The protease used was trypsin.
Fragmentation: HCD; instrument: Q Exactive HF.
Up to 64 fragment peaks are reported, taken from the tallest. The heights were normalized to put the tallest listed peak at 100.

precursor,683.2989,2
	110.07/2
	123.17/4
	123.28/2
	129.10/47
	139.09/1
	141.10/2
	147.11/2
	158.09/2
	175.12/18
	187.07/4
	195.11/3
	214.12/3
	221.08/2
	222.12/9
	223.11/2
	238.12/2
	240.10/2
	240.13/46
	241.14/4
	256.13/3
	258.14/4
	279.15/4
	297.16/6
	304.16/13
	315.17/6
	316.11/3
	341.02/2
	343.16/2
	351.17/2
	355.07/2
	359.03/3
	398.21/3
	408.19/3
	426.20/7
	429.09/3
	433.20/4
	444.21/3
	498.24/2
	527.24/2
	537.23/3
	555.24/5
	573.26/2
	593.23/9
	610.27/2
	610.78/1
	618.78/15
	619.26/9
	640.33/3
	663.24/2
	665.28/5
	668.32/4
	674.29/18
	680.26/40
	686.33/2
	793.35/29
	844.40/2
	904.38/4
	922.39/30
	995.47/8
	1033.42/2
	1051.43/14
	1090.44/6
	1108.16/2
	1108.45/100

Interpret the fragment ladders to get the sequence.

Precursor (2+) at m/z 683.2989: neutral mass 1364.583 Da.

y ions read from the C-terminal end; the starting point is water plus a proton (19.018):
y1 175.12: +156.10 = R
y2 304.16: +129.04 = E
y3 433.20: +129.04 = E
y4 593.23: +160.03 = C(+57.02)
y5 680.26: +87.03 = S
y6 793.35: +113.09 = L/I
y7 922.39: +129.04 = E
y8 1051.43: +129.04 = E
y9 1108.45: +57.02 = G
From the end of the y ladder to the whole peptide (MH+): 257.14 = a gap consistent with E + K, or R + T

b ladder, starting at 1.007 for a proton, read from the N-terminus:
b2 258.14: +257.13 = a gap consistent with A + W, or E + K, or R + T
b3 315.17: +57.03 = G
b4 444.21: +129.04 = E
b5 573.26: +129.05 = E
b6 686.33: +113.07 = L/I

Together the steps give (257.13 Da)GEELSC[+57.0215]EER, with each open stretch written as its mass. L stands for leucine or isoleucine, which have the same mass.

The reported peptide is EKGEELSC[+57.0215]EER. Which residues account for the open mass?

EK weighs 257.138, for the gap of 257.13.
Total: 1364.588 Da calculated, 1364.583 Da from the precursor.

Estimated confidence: 0.99
Ions assigned:
158.09	y1-NH3+
175.12	y1+
187.07	internal GE
240.13	b2-H2O+
258.14	b2+
297.16	b3-H2O+
304.16	y2+
315.17	b3+
316.11	internal GEE
426.20	b4-H2O+
433.20	y3+
444.21	b4+
555.24	b5-H2O+
573.26	b5+
593.23	y4+
610.27	y10-NH3++
618.78	y10++
663.24	y5-NH3+
668.32	b6-H2O+
674.29	p-H2O++
680.26	y5+
686.33	b6+
793.35	y6+
904.38	y7-H2O+
922.39	y7+
1033.42	y8-H2O+
1051.43	y8+
1090.44	y9-H2O+
1108.45	y9+